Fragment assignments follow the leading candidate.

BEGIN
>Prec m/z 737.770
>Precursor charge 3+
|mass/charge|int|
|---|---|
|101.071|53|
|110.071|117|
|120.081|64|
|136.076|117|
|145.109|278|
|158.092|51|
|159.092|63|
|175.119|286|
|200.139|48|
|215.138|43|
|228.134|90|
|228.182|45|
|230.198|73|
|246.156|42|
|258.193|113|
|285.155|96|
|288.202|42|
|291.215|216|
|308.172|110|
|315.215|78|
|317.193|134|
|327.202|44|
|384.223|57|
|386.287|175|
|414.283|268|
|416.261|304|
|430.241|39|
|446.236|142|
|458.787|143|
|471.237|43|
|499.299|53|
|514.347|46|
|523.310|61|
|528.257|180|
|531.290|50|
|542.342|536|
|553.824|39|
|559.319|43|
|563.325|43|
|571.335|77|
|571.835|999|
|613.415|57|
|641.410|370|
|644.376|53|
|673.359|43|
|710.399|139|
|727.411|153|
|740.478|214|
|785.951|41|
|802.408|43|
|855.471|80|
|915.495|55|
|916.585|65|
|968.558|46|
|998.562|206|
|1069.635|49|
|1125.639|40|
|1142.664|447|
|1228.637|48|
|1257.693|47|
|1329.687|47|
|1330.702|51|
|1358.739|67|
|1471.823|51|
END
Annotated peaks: y1 at 175.119; y2 at 288.202; y3 at 416.261; y4 at 531.290; y5 at 644.376; y6++ at 458.787; y7++ at 523.310; y8 at 1142.664; y8++ at 571.835; y9 at 1257.693; y10 at 1358.739; y11 at 1471.823; y12++ at 785.951; b1 at 258.193; b2 at 315.215; b3 at 414.283; b4 at 542.342; b5 at 641.410; b6 at 740.478; b9 at 1069.635; y1-NH3 at 158.092; y8-NH3 at 1125.639; y8-NH3++ at 563.325; y11-H2O++ at 727.411; y16-H2O++ at 968.558; a1 at 230.198; a3 at 386.287; a4 at 514.347; a5 at 613.415; int VQ-CO at 200.139; int IT at 215.138; int VQ at 228.134; int GVQ at 285.155; int VQV at 327.202; int GVQV at 384.223; int PEK[iTRAQ4plex] at 499.299; int PEK[iTRAQ4plex]LDQ at 855.471; Q immonium at 101.071; cleaved tag at 145.109
Proposed sequence: [iTRAQ4plex]-LGVQVVITDPEK[iTRAQ4plex]LDQIR, 99%
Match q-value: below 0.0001
Source protein: T-complex protein 1 subunit alpha (Tcp1, P11983)
Protein's organism: Mus musculus
Precursor neutral mass: 2210.288 Da

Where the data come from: This one is from Mus musculus. Recorded for this sample: material: sperm; itraq mix: Cmtm4 knockout and wild type. Enzymatic digestion was performed using trypsin. The spectra were recorded on Q Exactive.